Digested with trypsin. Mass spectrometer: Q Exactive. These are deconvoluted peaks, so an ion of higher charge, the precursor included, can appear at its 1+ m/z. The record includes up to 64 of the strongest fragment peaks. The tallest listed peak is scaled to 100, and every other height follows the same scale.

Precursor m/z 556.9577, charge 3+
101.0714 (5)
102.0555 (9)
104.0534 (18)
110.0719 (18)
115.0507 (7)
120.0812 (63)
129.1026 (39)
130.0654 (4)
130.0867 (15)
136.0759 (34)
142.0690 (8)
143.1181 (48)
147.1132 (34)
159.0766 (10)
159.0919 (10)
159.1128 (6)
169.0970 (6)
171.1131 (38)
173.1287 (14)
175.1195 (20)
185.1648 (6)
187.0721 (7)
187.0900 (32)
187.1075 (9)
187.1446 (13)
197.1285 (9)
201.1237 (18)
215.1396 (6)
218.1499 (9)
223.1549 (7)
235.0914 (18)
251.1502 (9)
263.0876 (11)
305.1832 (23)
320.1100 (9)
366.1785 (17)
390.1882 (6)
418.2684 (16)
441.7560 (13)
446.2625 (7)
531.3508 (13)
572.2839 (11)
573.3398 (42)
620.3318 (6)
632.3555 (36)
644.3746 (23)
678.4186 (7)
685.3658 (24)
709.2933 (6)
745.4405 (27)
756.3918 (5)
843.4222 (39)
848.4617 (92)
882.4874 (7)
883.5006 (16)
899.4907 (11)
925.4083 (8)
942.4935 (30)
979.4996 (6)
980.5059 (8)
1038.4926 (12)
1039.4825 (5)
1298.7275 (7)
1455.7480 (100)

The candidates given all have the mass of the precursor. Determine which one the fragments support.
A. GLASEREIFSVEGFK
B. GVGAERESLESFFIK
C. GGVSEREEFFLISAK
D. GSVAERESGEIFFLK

Answer: C

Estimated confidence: high, 99%
Annotated peaks: 102.0555 Imm-E | 115.0507 b2 | 120.0812 Imm-F | 129.1026 y1-H2O | 130.0867 y1-NH3 | 147.1132 y1 | 201.1237 y2-NH3 | 218.1499 y2 | 305.1832 y3 | 418.2684 y4 | 531.3508 y5 | 678.4186 y6 | 1455.7480 y12